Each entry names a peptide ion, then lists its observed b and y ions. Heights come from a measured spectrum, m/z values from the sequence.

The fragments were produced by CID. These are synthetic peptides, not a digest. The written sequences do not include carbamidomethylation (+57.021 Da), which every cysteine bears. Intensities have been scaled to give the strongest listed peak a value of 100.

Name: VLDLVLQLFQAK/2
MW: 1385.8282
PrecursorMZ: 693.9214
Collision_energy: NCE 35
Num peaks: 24
213.160 2 b_2
218.150 9 y_2
328.187 25 b_3
346.208 35 y_3
424.255 1 y_7++
441.271 15 b_4
493.277 100 y_4
530.332 1 y_9++
540.339 44 b_5
587.845 5 y_10++
606.361 34 y_5
644.387 2 y_11++
653.423 33 b_6
734.420 47 y_6
781.482 28 b_7
847.504 87 y_7
894.566 80 b_8
946.572 27 y_8
1041.634 59 b_9
1059.656 6 y_9
1169.693 33 b_10
1174.683 18 y_10
1240.730 16 b_11
1287.767 1 y_11

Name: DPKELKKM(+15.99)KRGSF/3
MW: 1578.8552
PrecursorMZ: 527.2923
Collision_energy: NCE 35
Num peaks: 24
166.086 1 y_1
213.087 1 b_2
292.158 1 b_5++
297.672 1 y_5++
310.140 1 y_3
341.182 1 b_3
356.205 1 b_6++
371.189 4 y_6++
420.253 2 b_7++
435.237 18 y_7++
466.241 3 y_4
470.225 2 b_4
493.771 1 b_8++
555.826 21 y_9++
583.309 1 b_5
594.336 2 y_5
620.348 100 y_10++
664.379 1 b_11++
684.395 31 y_11++
707.895 1 b_12++
711.404 3 b_6
741.371 4 y_6
869.466 1 y_7
1114.629 1 b_9

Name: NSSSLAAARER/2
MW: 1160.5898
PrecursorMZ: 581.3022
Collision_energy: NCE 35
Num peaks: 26
175.119 28 y_1
202.082 21 b_2
289.114 4 b_3
301.672 3 y_5++
304.162 15 y_2
337.191 9 y_6++
376.146 6 b_4
393.733 20 y_7++
437.249 25 y_8++
460.263 8 y_3
480.765 51 y_9++
489.230 15 b_5
494.246 5 b_10++
524.281 45 y_10++
531.300 23 y_4
560.267 35 b_6
602.337 22 y_5
631.305 11 b_7
673.374 31 y_6
702.342 4 b_8
786.458 12 y_7
858.443 18 b_9
873.490 11 y_8
960.522 17 y_9
987.485 100 b_10
1047.554 1 y_10

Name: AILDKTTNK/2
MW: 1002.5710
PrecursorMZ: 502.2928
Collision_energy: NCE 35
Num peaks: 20
147.113 2 y_1
185.128 21 b_2
261.156 6 y_2
271.171 1 b_5++
296.177 3 y_5++
298.213 5 b_3
362.203 4 y_3
372.219 4 b_7++
410.232 100 y_7++
413.239 13 b_4
429.240 3 b_8++
463.251 21 y_4
541.334 2 b_5
591.346 24 y_5
642.382 3 b_6
706.373 34 y_6
743.430 6 b_7
819.457 60 y_7
857.473 8 b_8
932.541 1 y_8

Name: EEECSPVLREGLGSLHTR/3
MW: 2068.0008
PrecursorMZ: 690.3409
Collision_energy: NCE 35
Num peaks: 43
207.116 1 y_3++
259.092 2 b_2
263.658 1 y_4++
276.167 4 y_2
307.174 4 y_5++
335.685 9 y_6++
388.135 2 b_3
392.227 3 y_7++
413.226 13 y_3
420.738 9 y_8++
485.259 2 y_9++
526.310 18 y_4
548.166 4 b_4
550.756 1 b_9++
563.310 37 y_10++
613.342 9 y_5
615.277 4 b_10++
619.852 31 y_11++
635.198 9 b_5
643.788 3 b_11++
669.386 5 y_12++
670.363 49 y_6
717.912 100 y_13++
728.840 3 b_13++
732.250 1 b_6
761.428 56 y_14++
772.357 2 b_14++
783.447 8 y_7
828.898 2 b_15++
831.319 1 b_7
840.469 7 y_8
841.444 34 y_15++
897.428 5 b_16++
944.403 2 b_8
947.952 2 b_17++
969.511 3 y_9
970.486 2 y_17++
1100.504 1 b_9
1125.612 1 y_10
1229.547 1 b_10
1286.568 1 b_11
1456.674 1 b_13
1543.706 1 b_14

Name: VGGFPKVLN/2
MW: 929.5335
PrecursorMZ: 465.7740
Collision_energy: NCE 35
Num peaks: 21
133.061 2 y_1
157.097 7 b_2
214.119 4 b_3
237.158 1 y_4++
246.145 3 y_2
285.684 2 y_5++
343.205 1 b_7++
345.213 1 y_3
359.218 2 y_6++
361.187 50 b_4
387.729 3 y_7++
399.747 9 b_8++
416.240 1 y_8++
473.308 2 y_4
570.361 100 y_5
586.335 1 b_6
685.403 11 b_7
717.429 3 y_6
774.451 16 y_7
798.487 54 b_8
831.472 9 y_8

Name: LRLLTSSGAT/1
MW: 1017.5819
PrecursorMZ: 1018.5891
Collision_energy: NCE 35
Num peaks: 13
335.156 1 y_4
383.277 4 b_3
422.188 3 y_5
496.361 7 b_4
523.236 4 y_6
597.408 9 b_5
636.320 3 y_7
684.440 7 b_6
749.404 4 y_8
771.472 8 b_7
828.494 19 b_8
899.531 100 b_9
905.505 6 y_9

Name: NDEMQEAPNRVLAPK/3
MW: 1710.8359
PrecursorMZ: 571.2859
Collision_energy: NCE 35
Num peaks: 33
230.077 15 b_2
244.166 2 y_2
264.181 1 y_5++
315.203 1 y_3
342.232 4 y_6++
359.120 15 b_3
399.253 1 y_7++
428.287 1 y_4
447.780 16 y_8++
483.298 23 y_9++
490.160 8 b_4
527.355 3 y_5
547.819 38 y_10++
593.251 2 b_10++
611.849 59 y_11++
618.219 2 b_5
642.786 1 b_11++
677.369 72 y_12++
683.456 1 y_6
699.328 1 b_12++
734.846 2 b_13++
741.890 100 y_13++
747.261 4 b_6
783.372 2 b_14++
797.499 1 y_7
799.404 20 y_14++
818.299 2 b_7
894.552 1 y_8
915.351 1 b_8
965.589 1 y_9
1029.394 1 b_9
1185.495 1 b_10
1222.690 1 y_11

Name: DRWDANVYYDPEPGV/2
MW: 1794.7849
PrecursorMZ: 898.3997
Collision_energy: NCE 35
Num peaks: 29
272.135 40 b_2
272.160 40 y_3
401.203 2 y_4
429.199 1 b_7++
458.215 2 b_3
498.256 31 y_5
573.242 3 b_4
592.262 1 b_9++
613.283 50 y_6
644.279 8 b_5
698.302 2 b_11++
758.322 12 b_6
762.823 5 b_12++
776.346 26 y_7
811.350 5 b_13++
839.860 17 b_14++
840.886 16 y_14++
857.390 93 b_7
939.409 79 y_8
1020.453 38 b_8
1038.478 5 y_9
1152.521 6 y_10
1183.517 74 b_9
1223.558 2 y_11
1298.544 66 b_10
1338.585 1 y_12
1395.596 2 b_11
1524.639 100 b_12
1524.664 100 y_13

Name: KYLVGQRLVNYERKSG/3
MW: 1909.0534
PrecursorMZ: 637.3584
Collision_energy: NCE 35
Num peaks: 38
224.137 1 y_4++
281.173 1 b_5++
291.166 1 y_3
292.166 2 b_2
345.203 1 b_6++
370.190 1 y_6++
405.250 1 b_3
423.253 1 b_7++
427.212 1 y_7++
447.267 2 y_4
476.746 1 y_8++
479.795 1 b_8++
504.318 3 b_4
529.329 2 b_9++
533.288 1 y_9++
561.340 1 b_5
576.310 1 y_5
586.351 2 b_10++
611.339 1 y_10++
667.883 1 b_11++
675.368 2 y_11++
689.398 1 b_6
703.879 33 y_12++
732.404 1 b_12++
739.373 1 y_6
753.413 36 y_13++
809.955 75 y_14++
810.454 75 b_13++
845.499 1 b_7
853.416 3 y_7
874.502 1 b_14++
891.487 100 y_15++
952.485 1 y_8
958.583 1 b_8
1057.652 1 b_9
1065.569 1 y_9
1171.695 1 b_10
1463.801 1 b_12

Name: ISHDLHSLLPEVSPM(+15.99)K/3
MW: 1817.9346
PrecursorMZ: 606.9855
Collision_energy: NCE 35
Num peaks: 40
196.104 1 y_3++
201.123 2 b_2
227.108 3 b_4++
289.154 1 y_5++
294.148 1 y_2
338.182 2 b_3
352.180 4 b_6++
391.201 4 y_3
395.696 9 b_7++
402.202 86 y_7++
452.238 37 b_8++
453.209 21 b_4
458.744 13 y_8++
478.233 7 y_4
508.780 82 b_9++
515.286 2 y_9++
557.306 7 b_10++
558.802 3 y_10++
577.301 12 y_5
621.828 6 b_11++
627.332 2 y_11++
671.362 7 b_12++
683.874 7 y_12++
703.352 6 b_6
706.344 10 y_6
714.878 7 b_13++
741.387 7 y_13++
763.404 2 b_14++
790.384 4 b_7
803.397 100 y_7
809.917 7 y_14++
836.922 6 b_15++
853.433 7 y_15++
903.468 12 b_8
916.481 7 y_8
1016.552 33 b_9
1029.565 2 y_9
1113.605 1 b_10
1116.597 2 y_10
1242.648 1 b_11

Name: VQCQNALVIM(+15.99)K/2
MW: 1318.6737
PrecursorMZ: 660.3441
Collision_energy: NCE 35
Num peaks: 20
228.134 19 b_2
294.148 21 y_2
310.196 3 y_5++
388.165 12 b_3
407.232 69 y_3
506.301 55 y_4
516.224 7 b_4
546.781 64 y_9++
610.810 20 y_10++
619.385 27 y_5
630.266 16 b_5
690.422 11 y_6
701.304 9 b_6
804.465 21 y_7
814.388 22 b_7
913.456 45 b_8
932.523 25 y_8
1026.540 23 b_9
1092.554 100 y_9
1173.575 18 b_10

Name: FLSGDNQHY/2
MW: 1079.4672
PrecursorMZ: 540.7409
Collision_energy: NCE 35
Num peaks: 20
182.081 2 y_1
261.160 24 b_2
281.124 1 y_4++
319.140 1 y_2
348.192 5 b_3
367.149 1 y_6++
405.213 1 b_4
410.665 8 y_7++
447.199 1 y_3
450.204 6 b_8++
467.207 4 y_8++
520.240 3 b_5
561.242 4 y_4
634.283 1 b_6
676.269 2 y_5
733.290 13 y_6
762.342 1 b_7
820.322 100 y_7
899.401 2 b_8
933.406 2 y_8

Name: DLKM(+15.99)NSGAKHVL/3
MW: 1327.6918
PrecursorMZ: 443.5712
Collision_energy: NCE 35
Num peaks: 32
132.102 3 y_1
229.118 7 b_2
231.170 15 y_2
248.666 1 y_4++
252.628 1 b_4++
284.184 4 y_5++
309.649 1 b_5++
312.695 5 y_6++
353.165 9 b_6++
356.211 6 y_7++
357.213 2 b_3
368.229 1 y_3
381.676 1 b_7++
413.233 4 y_8++
417.195 12 b_8++
486.750 23 y_9++
496.324 4 y_4
504.249 1 b_4
549.772 51 b_10++
550.798 51 y_10++
567.361 16 y_5
599.306 100 b_11++
607.340 5 y_11++
618.292 3 b_5
624.383 13 y_6
705.324 1 b_6
711.415 2 y_7
762.345 1 b_7
825.458 1 y_8
833.382 1 b_8
961.477 3 b_9
972.493 1 y_9